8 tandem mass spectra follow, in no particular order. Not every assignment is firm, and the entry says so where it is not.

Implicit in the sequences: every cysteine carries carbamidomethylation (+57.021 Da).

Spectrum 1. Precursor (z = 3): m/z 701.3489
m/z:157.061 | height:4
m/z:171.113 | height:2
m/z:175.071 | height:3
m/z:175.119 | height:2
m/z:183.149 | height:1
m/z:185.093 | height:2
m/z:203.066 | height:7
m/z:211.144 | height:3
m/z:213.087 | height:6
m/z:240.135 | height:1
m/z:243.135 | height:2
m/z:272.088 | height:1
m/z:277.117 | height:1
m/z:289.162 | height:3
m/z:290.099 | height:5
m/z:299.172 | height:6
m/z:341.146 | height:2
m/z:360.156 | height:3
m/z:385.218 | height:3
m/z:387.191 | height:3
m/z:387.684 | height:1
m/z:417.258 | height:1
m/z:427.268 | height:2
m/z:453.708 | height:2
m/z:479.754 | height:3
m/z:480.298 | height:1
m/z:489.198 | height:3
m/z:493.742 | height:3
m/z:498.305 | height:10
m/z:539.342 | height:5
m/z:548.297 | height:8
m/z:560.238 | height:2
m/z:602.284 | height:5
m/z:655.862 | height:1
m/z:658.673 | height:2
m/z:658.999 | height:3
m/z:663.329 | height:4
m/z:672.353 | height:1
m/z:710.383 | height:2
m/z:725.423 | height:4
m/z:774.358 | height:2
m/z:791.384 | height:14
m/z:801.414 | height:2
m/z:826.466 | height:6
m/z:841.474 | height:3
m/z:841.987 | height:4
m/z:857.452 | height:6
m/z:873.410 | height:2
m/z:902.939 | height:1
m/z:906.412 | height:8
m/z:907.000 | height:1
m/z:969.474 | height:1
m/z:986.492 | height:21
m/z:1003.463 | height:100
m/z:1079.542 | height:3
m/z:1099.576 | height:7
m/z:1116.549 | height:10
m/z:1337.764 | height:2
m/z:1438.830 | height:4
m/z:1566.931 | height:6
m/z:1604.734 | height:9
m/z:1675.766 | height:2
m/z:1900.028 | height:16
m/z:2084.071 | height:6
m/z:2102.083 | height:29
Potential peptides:
- IGQKAPDFELPDQDMKNR: high
Mods: none
Elemental formula: C90H144N26O30S
Fragment assignments: 171.113 [b2], 175.119 [y1], 183.149 [int. LP-CO], 185.093 [int. PD-CO], 211.144 [int. LP], 213.087 [int. PD], 243.135 [int. EL], 277.117 [int. FE], 289.162 [y2], 299.172 [b3], 341.146 [int. PDQ], 360.156 [int. PDF], 385.218 [int. GQKA], 387.191 [y6-H2O(2+)], 387.684 [y6-NH3(2+)], 417.258 [y3], 427.268 [b4], 453.708 [y7(2+)], 480.298 [b5-H2O], 489.198 [int. PDFE], 498.305 [b5], 548.297 [y4], 602.284 [int. PDFEL], 663.329 [y5], 710.383 [b7], 774.358 [y6-NH3], 791.384 [y6], 857.452 [b8], 906.412 [y7], 969.474 [b9-NH3], 986.492 [b9], 1003.463 [y8], 1099.576 [b10], 1116.549 [y9], 1604.734 [y13], 1675.766 [y14]

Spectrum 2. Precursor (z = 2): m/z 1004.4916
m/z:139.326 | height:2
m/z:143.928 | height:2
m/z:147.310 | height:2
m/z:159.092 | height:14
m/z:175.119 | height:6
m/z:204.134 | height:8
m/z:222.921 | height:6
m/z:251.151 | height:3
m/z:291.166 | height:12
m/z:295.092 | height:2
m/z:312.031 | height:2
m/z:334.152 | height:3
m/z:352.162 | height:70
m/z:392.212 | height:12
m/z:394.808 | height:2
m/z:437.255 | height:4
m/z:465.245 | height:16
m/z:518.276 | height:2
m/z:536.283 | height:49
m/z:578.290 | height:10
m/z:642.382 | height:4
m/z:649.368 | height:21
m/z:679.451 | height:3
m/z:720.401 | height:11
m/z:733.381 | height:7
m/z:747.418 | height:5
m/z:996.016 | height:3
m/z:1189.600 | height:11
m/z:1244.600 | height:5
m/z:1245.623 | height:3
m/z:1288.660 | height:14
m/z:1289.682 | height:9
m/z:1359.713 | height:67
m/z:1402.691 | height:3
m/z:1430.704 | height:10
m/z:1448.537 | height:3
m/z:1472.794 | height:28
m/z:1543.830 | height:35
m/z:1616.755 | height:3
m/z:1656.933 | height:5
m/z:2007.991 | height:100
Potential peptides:
- YAGVWRPGTGAQWWTSGK: fairly high
Mods: none
Elemental formula: C94H130N26O24
Fragment assignments: 159.092 [Imm-W], 204.134 [y2], 291.166 [y3], 392.212 [y4], 578.290 [y5], 733.381 [b6], 1244.600 [b12], 1402.691 [a13], 1430.704 [b13], 1616.755 [b14]

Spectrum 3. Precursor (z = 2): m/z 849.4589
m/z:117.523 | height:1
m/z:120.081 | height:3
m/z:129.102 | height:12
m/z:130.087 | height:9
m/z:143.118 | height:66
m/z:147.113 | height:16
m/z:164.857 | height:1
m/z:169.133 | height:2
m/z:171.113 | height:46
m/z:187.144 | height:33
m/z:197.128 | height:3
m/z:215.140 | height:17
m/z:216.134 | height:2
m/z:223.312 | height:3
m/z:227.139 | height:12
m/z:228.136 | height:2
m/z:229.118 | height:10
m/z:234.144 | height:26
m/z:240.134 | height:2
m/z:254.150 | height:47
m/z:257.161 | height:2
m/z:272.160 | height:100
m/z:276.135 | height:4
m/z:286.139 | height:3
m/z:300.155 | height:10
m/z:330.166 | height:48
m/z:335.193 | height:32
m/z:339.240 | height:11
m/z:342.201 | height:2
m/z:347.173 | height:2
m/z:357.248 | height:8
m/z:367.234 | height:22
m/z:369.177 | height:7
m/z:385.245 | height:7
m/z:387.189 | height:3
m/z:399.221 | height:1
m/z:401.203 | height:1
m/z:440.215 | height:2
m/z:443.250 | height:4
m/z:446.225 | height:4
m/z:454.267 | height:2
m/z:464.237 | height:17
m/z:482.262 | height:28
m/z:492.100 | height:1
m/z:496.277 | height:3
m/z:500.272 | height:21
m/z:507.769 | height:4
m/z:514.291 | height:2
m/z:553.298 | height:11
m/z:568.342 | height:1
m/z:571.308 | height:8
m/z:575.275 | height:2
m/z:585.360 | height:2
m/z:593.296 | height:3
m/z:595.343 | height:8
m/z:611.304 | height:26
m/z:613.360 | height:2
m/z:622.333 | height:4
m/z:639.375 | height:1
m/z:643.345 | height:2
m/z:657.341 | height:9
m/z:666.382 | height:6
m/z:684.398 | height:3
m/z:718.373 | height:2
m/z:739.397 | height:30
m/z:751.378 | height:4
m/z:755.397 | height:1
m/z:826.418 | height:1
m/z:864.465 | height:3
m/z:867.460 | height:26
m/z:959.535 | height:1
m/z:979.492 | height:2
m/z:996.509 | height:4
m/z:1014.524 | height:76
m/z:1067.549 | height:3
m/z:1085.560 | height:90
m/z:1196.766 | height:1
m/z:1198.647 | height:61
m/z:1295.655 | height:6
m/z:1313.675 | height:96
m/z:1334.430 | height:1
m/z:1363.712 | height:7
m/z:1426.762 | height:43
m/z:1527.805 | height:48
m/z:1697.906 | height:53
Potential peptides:
- GITIDLAFQKFETSK: high
Mods: none
Elemental formula: C78H124N18O24
Fragment assignments: 120.081 [Imm-F], 129.102 [y1-H2O], 130.087 [y1-NH3], 143.118 [a2], 147.113 [y1], 171.113 [b2], 187.144 [int. IT-CO], 197.128 [int. IT-H2O], 215.140 [int. IT], 216.134 [y2-H2O], 229.118 [int. ID], 234.144 [y2], 254.150 [b3-H2O], 257.161 [int. QK], 272.160 [b3], 276.135 [int. FQ], 300.155 [int. DLA], 330.166 [int. TID], 335.193 [y3], 342.201 [int. IDL], 347.173 [int. AFQ], 357.248 [a4], 367.234 [b4-H2O], 385.245 [b4], 443.250 [int. ITID], 446.225 [y4-H2O], 464.237 [y4], 482.262 [b5-H2O], 500.272 [b5], 507.769 [y8(2+)], 585.360 [a6], 593.296 [y5-H2O], 595.343 [b6-H2O], 611.304 [y5], 613.360 [b6], 657.341 [y11(2+)], 666.382 [b7-H2O], 684.398 [b7], 739.397 [y6], 755.397 [y13-H2O(2+)], 867.460 [y7], 996.509 [y8-H2O], 1014.524 [y8], 1067.549 [y9-H2O], 1085.560 [y9], 1198.647 [y10], 1295.655 [y11-H2O], 1313.675 [y11], 1363.712 [b12], 1426.762 [y12], 1527.805 [y13], 1697.906 [precursor]

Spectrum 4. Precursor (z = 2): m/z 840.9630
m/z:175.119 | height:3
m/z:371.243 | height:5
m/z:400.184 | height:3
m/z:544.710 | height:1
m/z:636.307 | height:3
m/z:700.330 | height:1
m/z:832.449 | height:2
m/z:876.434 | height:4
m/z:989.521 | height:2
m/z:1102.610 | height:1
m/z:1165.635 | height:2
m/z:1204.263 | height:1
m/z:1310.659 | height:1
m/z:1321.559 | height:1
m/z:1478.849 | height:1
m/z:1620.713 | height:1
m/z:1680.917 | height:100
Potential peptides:
- VGNEVHIEYIRPVR: fairly high
Mods: none
Elemental formula: C75H121N23O21
Fragment assignments: 175.119 [y1], 371.243 [y3], 400.184 [b4], 636.307 [b6], 832.449 [precursor-NH3(2+)], 1165.635 [y9-NH3], 1310.659 [b11], 1680.917 [precursor]

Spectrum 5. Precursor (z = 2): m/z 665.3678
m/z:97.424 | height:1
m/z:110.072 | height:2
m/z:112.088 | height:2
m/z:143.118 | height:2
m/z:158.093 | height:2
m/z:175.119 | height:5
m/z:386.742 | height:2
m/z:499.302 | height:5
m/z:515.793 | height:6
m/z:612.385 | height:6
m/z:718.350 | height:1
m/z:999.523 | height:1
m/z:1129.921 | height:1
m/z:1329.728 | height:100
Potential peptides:
- AVEFRDLPAVGR: fairly high
Mods: none
Elemental formula: C59H96N18O17
Fragment assignments: 112.088 [Imm-R-NH3], 143.118 [a2], 158.093 [y1-NH3], 175.119 [y1], 499.302 [y5], 515.793 [y9(2+)], 612.385 [y6], 718.350 [b6], 999.523 [b9], 1329.728 [precursor]

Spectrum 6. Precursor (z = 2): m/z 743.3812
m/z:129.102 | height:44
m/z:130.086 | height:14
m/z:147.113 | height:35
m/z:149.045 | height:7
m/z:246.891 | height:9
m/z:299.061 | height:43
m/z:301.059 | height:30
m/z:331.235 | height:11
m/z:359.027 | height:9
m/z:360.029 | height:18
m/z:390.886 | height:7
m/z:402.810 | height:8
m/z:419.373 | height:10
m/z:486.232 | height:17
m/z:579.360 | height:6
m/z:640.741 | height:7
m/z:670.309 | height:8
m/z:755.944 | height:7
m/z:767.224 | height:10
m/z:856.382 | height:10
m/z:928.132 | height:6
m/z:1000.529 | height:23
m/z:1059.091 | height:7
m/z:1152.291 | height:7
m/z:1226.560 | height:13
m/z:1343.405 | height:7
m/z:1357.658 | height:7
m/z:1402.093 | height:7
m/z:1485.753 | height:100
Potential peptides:
- KGGGGEPSGELADAIK: fairly high
Mods: none
Elemental formula: C62H104N18O24
Fragment assignments: 129.102 [y1-H2O], 130.086 [y1-NH3], 147.113 [y1], 331.235 [y3], 486.232 [b6], 670.309 [b8], 856.382 [b10], 1000.529 [y10], 1226.560 [b14], 1357.658 [y15], 1485.753 [precursor]

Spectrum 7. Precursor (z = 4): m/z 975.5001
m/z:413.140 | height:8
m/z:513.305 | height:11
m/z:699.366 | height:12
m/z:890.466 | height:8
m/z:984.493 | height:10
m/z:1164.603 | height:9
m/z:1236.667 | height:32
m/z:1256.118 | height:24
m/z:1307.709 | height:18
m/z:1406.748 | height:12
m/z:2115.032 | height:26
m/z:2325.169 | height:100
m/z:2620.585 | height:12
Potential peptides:
- GKDVIGELIQSTFDAPLFGALVTVRSEKGDDEGGSYK: low
Fragment assignments: 513.305 [b5], 699.366 [b7], 984.493 [y19(2+)], 1236.667 [b24(2+)], 1256.118 [y24(2+)], 2115.032 [y20], 2325.169 [y22]

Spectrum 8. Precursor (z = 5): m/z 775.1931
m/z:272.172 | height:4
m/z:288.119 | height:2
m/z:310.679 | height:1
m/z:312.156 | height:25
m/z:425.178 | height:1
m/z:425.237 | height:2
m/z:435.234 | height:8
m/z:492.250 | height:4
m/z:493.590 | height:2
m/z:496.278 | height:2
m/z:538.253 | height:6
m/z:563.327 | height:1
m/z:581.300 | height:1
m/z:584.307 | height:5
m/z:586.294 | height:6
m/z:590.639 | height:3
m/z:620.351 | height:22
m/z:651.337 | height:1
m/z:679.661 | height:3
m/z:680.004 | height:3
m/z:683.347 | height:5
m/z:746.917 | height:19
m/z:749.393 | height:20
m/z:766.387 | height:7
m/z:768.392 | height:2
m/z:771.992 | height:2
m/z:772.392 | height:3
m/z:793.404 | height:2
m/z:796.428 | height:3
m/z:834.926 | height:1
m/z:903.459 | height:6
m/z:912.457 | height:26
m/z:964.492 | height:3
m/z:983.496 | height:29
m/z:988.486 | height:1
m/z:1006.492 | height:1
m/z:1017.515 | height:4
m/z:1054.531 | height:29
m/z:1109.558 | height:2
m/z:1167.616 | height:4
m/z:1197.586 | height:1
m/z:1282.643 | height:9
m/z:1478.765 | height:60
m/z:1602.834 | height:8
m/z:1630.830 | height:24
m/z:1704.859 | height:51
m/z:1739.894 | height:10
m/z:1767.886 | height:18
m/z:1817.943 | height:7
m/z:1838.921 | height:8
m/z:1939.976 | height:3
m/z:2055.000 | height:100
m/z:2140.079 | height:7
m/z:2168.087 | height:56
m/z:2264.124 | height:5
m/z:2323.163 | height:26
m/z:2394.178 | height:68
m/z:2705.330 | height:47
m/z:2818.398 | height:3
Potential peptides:
- VSRNEPLPTDREHVHATDLPEPVDLAAYEGKYPR: high
Mods: none
Elemental formula: C170H263N49O55
Fragment assignments: 272.172 [y2], 288.119 [int. ATD], 310.679 [y5(2+)], 312.156 [int. PVD], 425.178 [int. HATD], 425.237 [int. PVDL], 435.234 [y3], 492.250 [y8(2+)], 493.590 [y13(3+)], 496.278 [int. PVDLA], 538.253 [int. PEPVD], 563.327 [y4], 584.307 [y10(2+)], 586.294 [b5], 620.351 [y5], 651.337 [int. PEPVDL], 683.347 [b6], 749.393 [y6], 766.387 [b13(2+)], 796.428 [b7], 912.457 [y7], 983.496 [y8], 1017.515 [y18(2+)], 1054.531 [y9], 1109.558 [b10], 1167.616 [y10], 1197.586 [b21(2+)], 1282.643 [y11], 1478.765 [y13], 1602.834 [a14], 1630.830 [b14], 1704.859 [y15], 1739.894 [a15], 1767.886 [b15], 1817.943 [y16], 1838.921 [b16], 1939.976 [b17], 2055.000 [b18], 2140.079 [a19], 2168.087 [b19], 2323.163 [y21-H2O], 2394.178 [b21], 2705.330 [b24], 2818.398 [b25]

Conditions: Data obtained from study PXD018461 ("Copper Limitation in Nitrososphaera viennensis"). In terms of species, the sample is from Nitrososphaera viennensis EN76. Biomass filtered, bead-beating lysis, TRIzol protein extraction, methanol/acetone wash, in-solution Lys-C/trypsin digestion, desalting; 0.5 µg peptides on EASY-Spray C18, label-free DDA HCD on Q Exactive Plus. The peptides result from digestion with trypsin. Instrument used: Q Exactive Plus. Note that fragments of known charge are reported as if singly charged.